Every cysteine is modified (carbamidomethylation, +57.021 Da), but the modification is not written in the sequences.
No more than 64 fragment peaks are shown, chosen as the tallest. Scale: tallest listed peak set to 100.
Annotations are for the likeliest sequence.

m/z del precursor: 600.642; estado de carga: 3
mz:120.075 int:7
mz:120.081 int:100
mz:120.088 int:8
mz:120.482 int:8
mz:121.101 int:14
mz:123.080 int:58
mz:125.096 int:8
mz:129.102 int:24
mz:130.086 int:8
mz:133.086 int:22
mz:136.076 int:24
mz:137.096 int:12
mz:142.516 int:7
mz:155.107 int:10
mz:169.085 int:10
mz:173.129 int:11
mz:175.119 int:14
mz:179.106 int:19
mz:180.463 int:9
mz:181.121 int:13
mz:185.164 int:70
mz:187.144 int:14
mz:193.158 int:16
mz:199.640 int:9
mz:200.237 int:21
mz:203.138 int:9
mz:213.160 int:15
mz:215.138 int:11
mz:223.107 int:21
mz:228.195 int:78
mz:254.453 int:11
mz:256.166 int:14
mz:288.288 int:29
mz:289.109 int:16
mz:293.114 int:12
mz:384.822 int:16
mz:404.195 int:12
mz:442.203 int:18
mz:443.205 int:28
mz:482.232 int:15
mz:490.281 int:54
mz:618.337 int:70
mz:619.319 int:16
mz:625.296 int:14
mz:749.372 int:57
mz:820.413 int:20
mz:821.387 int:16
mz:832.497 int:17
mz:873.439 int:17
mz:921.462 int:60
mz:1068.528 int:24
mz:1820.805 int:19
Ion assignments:
  120.081 immonium F
  618.337 y5
  185.164 a2
  921.462 y8
  749.372 y6
  490.281 y4
  1068.528 y9
  136.076 immonium Y
  820.413 y7
  213.160 b2
  175.119 y1
Possible peptides:
  LVYQN(+0.98)IFTAMQAMIR | 60%
  LVYQ(+0.98)NIFTAMQAMIR | 40%

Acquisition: Organism: Homo sapiens. Recorded for this sample: run type: fraction series; strain: HEK293; material: cells; dose: 1 mg peptide; fraction: 06. Digestion enzyme: trypsin. Fragmentation | HCD.